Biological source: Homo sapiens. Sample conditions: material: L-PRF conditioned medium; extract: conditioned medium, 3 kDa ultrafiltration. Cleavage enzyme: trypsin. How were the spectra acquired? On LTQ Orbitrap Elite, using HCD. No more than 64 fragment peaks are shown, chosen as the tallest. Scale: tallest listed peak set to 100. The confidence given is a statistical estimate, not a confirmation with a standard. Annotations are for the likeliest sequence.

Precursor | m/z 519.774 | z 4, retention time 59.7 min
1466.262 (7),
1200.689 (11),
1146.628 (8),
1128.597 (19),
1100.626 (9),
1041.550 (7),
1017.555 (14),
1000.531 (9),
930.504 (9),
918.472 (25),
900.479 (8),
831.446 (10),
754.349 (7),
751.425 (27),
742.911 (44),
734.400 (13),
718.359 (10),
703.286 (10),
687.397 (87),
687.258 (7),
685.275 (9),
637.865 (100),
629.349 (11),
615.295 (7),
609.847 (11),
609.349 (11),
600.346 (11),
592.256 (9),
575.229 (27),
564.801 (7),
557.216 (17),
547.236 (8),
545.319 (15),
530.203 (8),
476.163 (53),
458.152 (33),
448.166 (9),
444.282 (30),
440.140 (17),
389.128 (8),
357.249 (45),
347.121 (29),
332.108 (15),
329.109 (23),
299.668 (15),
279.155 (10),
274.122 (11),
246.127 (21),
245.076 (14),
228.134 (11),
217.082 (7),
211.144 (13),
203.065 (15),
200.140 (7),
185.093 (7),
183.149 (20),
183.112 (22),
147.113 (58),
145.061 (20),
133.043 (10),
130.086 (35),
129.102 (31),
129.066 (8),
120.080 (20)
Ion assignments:
- y11²⁺, 637.865
- y12²⁺, 687.397
- y1, 147.113
- b5, 476.163
- y3, 357.249
- y13-NH3²⁺, 742.911
- y1-NH3, 130.086
- b5-H2O, 458.152
- y1-H2O, 129.102
- y4, 444.282
- b4, 347.121
- b6, 575.229
- y13²⁺, 751.425
- b4-H2O, 329.109
- Imm-F, 120.080
- b2, 145.061
- internal-PI-CO, 183.149
- b6-H2O, 557.216
- internal-SDE, 332.108
- y9²⁺, 545.319
- internal-SD, 203.065
- internal-DE, 245.076
- internal-PI, 211.144
- y10-NH3, 1200.689
- y11-NH3²⁺, 629.349
- y10-H2O²⁺, 600.346
- y10²⁺ 13C, 609.847
- internal-VQ, 228.134
- y10²⁺, 609.349
- b7, 703.286
- b7-H2O, 685.275
- a5, 448.166
- internal-GSDE, 389.128
- a6, 547.236
- internal-SP, 185.093
- internal-DE-CO, 217.082
- internal-VQ-CO, 200.140
Possible identities:
- SGSDEVQVGQQRTFISPIK 99%
Protein: Complement C3 (C3, P01024) | Residues: 1571-1589 | Taxon: Homo sapiens | Neutral mass: 2075.067 Da | Residues whose order the peaks leave open: S1-G2, S3-D4, Q11-I15, P17-I18